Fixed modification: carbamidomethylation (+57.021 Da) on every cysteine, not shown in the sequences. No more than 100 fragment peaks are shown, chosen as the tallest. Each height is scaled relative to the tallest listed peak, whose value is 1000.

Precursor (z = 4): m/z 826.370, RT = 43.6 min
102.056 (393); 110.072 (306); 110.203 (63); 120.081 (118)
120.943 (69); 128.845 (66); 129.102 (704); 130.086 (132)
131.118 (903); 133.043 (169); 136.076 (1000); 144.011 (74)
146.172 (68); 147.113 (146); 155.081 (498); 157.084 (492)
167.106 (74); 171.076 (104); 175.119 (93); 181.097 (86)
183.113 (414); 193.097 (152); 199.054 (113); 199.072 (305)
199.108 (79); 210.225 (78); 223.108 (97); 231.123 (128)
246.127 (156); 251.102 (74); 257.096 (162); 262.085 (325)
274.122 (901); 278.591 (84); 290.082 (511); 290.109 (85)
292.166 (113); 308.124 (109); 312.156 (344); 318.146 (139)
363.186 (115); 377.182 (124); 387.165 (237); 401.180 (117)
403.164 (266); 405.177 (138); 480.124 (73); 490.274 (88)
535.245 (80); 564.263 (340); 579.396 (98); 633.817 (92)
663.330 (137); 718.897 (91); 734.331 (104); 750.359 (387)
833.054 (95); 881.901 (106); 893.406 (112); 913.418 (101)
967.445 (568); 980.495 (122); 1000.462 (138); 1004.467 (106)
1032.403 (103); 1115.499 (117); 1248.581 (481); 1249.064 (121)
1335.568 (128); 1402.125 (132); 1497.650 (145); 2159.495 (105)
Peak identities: 136.076 -> imm Y | 274.122 -> b2 | 129.102 -> y1-H2O | 967.445 -> y25+++ | 1248.581 -> y21++ | 102.056 -> imm E | 750.359 -> y7 | 564.263 -> y5 | 110.072 -> imm H | 403.164 -> b3 | 133.043 -> imm C(cam) | 246.127 -> a2 | 147.113 -> y1 | 318.146 -> int(PGY) | 405.177 -> int(PGYS) | 1000.462 -> y9 | 663.330 -> y6 | 130.086 -> y1-NH3 | 1402.125 -> y24++ | 1335.568 -> y12 | 1115.499 -> y10 | 363.186 -> y3 | 308.124 -> int(GYS) | 1004.467 -> b17-NH3++ | 913.418 -> y8
Proposed sequence: ICEPGYSPTYKQDKHYGYN[+0.9840]SYSVSNSEK, probability 70%; ICEPGYSPTYKQ[+0.9840]DKHYGYNSYSVSNSEK, probability 20%
The site of the modification is ambiguous.
Protein's organism: Homo sapiens

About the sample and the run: The sample material stems from Homo sapiens. Proteins were proteolysed with trypsin. How were the ions fragmented? By HCD.